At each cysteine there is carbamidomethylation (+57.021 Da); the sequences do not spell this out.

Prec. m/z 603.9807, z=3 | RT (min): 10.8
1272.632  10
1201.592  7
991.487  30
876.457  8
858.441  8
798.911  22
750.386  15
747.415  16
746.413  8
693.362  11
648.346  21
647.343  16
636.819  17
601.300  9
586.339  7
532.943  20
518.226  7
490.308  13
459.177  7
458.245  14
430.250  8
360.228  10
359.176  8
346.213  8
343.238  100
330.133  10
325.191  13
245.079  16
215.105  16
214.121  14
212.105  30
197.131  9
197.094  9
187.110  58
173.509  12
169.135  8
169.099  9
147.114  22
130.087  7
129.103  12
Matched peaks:
147.11,y1 +K
858.44,y8
1201.59,y11 +TNQ
601.30,y11^2+
1272.63,y12 +A
636.82,y12^2+
693.36,y13^2+ +I
750.39,y14^2+ +N
798.91,y15^2+ +P
532.94,y15^3+
214.12,b2 +VN
129.10,y1-H2O
130.09,y1-NH3
197.09,b2-NH3
325.19,int(PNI)
Possible identities:
#1 VNPNIATNQTSHSLADK | 0.90
Precursor error: +10.3 ppm
Explained intensity: 30%
Bond coverage: 7 of 16
Source protein: Carbamoyl phosphate synthase arginine-specific large chain (CPA2, P03965)
Location: 68-84
Taxon: Saccharomyces cerevisiae
Measured neutral mass: 1808.920 Da
Cleavage: one end was not made by the enzyme
Order taken from the database: V1-N2, T7-Q9, T10-D16

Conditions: Sample origin: Saccharomyces cerevisiae. Yeast OrthoRep populations carrying the Arabidopsis methionine synthases AtMS1 or AtMS2 were continuously evolved under rising selenomethionine in methionine-free medium. Label-free untargeted proteomics compared evolved with unevolved (starter) populations of each enzyme to assess target enzyme abundance and host methionine metabolic adaptation. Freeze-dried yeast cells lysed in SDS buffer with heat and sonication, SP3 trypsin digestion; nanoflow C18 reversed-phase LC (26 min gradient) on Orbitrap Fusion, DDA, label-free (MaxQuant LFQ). Conditions of this sample: method: nano C18 LC, Orbitrap Fusion DDA, label-free. Proteolysis was carried out with trypsin. Acquired with HCD fragmentation.